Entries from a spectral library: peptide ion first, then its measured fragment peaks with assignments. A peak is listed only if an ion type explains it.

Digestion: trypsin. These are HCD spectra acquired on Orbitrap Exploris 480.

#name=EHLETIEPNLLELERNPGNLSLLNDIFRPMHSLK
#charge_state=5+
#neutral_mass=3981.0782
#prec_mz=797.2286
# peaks
102.056,10 [a1]  120.082,12 [F immonium]  129.103,19 [y1-18]  147.113,9 [y1]  173.130,7 [int LS-28]
201.123,8 [int LS]  212.104,32 [int PN]  267.111,12 [b2]  325.189,10 [int PNL]  380.194,13 [b3]
509.243,10 [b4]  532.260,13 [b9^2]  579.790,10 [b10-18^2]  588.801,29 [b10^2]  592.278,9 [b5-18]
610.288,19 [b5]  645.343,9 [b11^2]  670.362,7 [y11-18^2]  679.355,18 [y11^2]  684.702,11 [y18^3]
705.364,25 [b6-18]  723.373,18 [b6]  735.902,19 [y12^2]  774.765,15 [y20^3]  783.930,26 [y13-17^2]
792.435,14 [y13^2]  792.940,19 [y13^2+i]  817.767,21 [y21^3]  835.958,45 [y14^2]  836.463,52 [y14^2+i]
852.411,79 [b7]  855.469,32 [y22^3]  855.802,67 [y22^3+i]  892.485,24 [y15^2]  898.484,100 [y23^3]
936.181,58 [y24^3]  965.986,11 [b16^2]  973.873,20 [y25^3]  1011.890,12 [y26^3]  1015.551,13 [y8]
1026.563,9 [y18^2]  1038.899,14 [b27^3]  1063.507,35 [b9]  1176.598,14 [b10]  1177.594,15 [b10+i]
Probability: 0.98

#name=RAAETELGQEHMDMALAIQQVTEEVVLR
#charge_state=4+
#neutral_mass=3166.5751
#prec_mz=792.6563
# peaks
101.072,19 [Q immonium]  157.134,6 [int AL-28]  175.120,15 [y1]  185.129,8 [int AL]  201.125,8 [int VT]
242.151,7 [int IQ]  257.128,16 [int QQ]  288.206,8 [y2]  387.276,14 [y3]  486.343,13 [y4]
592.324,9 [y10-17^2]  615.387,15 [y5]  677.309,13 [b12^2]  734.836,17 [b13^2]  742.031,8 [b20^3]
744.429,18 [y6]  800.358,38 [b14^2]  835.870,93 [b15^2]  845.480,83 [y7]  892.414,83 [b16^2]
927.934,100 [b17^2]  944.548,30 [y8]  984.480,16 [b18^2]  984.975,30 [b18^2+i]  1055.571,9 [y9-17]
1072.603,35 [y9]  1200.667,15 [y10]
Probability: 0.99

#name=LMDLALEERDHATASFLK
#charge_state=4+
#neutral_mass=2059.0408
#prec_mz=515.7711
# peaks
104.054,30 [M immonium]  120.082,30 [F immonium]  129.103,28 [y1-18]  130.087,17 [y1-17]  147.114,27 [y1]
217.138,67 [a2]  245.136,9 [b2]  260.198,10 [y2]  298.216,55 [int LAL]  300.156,17 [int DLA]
360.153,15 [b3]  360.206,37 [y7-18^2]  494.304,9 [y4]  526.267,12 [b5-18]  529.947,18 [y14^3]
567.637,21 [y15^3]  605.980,12 [y16^3]  606.316,22 [y16^3+i]  637.824,17 [y11^2]  649.669,17 [y17^3]
689.316,17 [b12-17^2]  702.360,51 [y12^2]  737.422,10 [y7]  749.889,10 [y13-18^2]  758.896,55 [y13^2]
759.402,72 [y13^2+i]  785.413,13 [y14-18^2]  794.414,100 [y14^2]  908.471,27 [y16^2]
Probability: 0.99

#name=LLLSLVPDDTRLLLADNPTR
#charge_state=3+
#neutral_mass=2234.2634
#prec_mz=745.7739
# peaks
173.130,7 [int LS-28]  175.121,8 [y1]  199.182,40 [a2]  201.124,6 [int LS]  213.162,12 [int LV]
227.176,52 [b2]  409.283,7 [b4-18]  427.290,7 [b4]  487.268,26 [y4]  522.366,7 [b5-18]
635.370,33 [y11^2]  692.886,12 [y12^2]  798.926,100 [y14^2]  848.460,48 [y15^2]  904.998,25 [y16^2]
948.517,65 [y17^2]  1005.063,46 [y18^2]  1005.561,72 [y18^2+i]
Probability: 0.90